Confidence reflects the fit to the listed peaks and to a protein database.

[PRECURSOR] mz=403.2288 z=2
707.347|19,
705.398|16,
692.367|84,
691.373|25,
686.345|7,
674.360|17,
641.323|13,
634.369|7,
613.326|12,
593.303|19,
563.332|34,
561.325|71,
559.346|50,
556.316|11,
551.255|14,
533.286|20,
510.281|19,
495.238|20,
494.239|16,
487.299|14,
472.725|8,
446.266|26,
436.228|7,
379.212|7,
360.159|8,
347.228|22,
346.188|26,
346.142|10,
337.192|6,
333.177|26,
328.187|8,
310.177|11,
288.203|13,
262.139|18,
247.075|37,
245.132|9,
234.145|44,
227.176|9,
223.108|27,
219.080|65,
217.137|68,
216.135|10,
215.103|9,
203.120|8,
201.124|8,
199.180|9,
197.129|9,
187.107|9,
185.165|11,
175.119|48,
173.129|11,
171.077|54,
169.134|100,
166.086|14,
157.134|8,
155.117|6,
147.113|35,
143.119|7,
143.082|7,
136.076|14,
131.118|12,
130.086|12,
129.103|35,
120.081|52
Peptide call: LMDVISK
How sure: 0.99
Next best: nothing close
Mods: none | Chemical formula: C35H64N8O11S | Precursor mass error: +1.9 ppm | Backbone bonds with an ion: 6 of 6 | Measured neutral mass: 804.443 Da | Stretches of unproven order: none
Fragment matches:
147.113: y1
234.145: y2
347.228: y3
561.325: y5
692.367: y6
245.132: b2
360.159: b3
129.103: y1-H2O
130.086: y1-NH3
216.135: y2-H2O
674.360: y6-H2O
217.137: a2
328.187: internal DVI
346.142: internal MDV

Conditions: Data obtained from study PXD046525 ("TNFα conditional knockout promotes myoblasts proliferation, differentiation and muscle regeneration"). Species sampled: Mus musculus. Sample conditions: material: primary myoblasts; genotype: floxed control (Tnf flox); time: 2 days differentiation; extract: nuclear protein fraction. The digestion used trypsin. Fragmentation: HCD; instrument: Orbitrap Exploris 480.